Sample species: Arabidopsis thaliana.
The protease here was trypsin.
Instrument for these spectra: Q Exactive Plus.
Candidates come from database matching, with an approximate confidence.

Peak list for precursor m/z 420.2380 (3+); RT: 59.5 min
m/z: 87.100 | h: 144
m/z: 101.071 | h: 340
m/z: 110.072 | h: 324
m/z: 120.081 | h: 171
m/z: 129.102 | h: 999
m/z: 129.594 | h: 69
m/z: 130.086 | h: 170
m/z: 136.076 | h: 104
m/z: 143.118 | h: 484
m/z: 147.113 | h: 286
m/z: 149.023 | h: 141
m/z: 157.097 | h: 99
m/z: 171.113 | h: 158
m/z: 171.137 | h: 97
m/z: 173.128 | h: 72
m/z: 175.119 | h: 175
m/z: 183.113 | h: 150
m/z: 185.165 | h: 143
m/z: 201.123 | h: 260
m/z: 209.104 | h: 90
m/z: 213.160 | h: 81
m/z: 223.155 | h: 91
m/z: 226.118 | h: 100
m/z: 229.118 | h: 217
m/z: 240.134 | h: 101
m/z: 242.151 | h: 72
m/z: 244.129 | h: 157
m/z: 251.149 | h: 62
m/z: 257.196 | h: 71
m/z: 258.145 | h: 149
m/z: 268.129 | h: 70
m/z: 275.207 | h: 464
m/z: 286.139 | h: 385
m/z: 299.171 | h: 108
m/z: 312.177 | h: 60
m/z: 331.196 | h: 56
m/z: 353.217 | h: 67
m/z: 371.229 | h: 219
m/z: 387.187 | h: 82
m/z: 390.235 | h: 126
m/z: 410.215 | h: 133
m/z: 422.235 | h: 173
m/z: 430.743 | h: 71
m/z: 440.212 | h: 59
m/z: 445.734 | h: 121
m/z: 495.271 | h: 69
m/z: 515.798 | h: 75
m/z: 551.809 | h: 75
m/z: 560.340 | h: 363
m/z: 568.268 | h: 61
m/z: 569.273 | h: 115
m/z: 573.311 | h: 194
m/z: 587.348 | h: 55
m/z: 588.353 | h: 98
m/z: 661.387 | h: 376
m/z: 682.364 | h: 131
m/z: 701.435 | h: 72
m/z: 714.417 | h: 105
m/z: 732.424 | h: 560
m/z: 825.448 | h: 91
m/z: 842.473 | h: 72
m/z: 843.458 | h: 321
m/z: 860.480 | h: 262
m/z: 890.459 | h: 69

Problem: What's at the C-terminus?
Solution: Lysine, i.e. K.

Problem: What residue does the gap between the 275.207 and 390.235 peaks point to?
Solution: Difference 115.028, in line with aspartate (D) (residue mass 115.027).

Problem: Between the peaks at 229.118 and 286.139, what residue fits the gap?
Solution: Observed 57.021, residue mass 57.021, matched to glycine (G).

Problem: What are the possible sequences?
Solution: IDGIQATGLDKK (prob. 99%)

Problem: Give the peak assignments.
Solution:
y1+: 147.113
y2+: 275.207
y3+: 390.235
y5+: 560.340
y6+: 661.387
y6++: 331.196
y7+: 732.424
y8+: 860.480
y8++: 430.743
y10++: 515.798
y11++: 573.311
b2+: 229.118
b3+: 286.139
y1-H2O+: 129.102
y1-NH3+: 130.086
y2-H2O+: 257.196
y2-NH3++: 129.594
y7-H2O+: 714.417
y8-H2O+: 842.473
y8-NH3+: 843.458
y8-NH3++: 422.235
b3-H2O+: 268.129
a2+: 201.123
a3+: 258.145
internal GI-CO: 143.118
internal GI: 171.113
internal IQ: 242.151
internal DK: 244.129
internal GIQ: 299.171
internal TGLD: 387.187
imm(Q): 101.071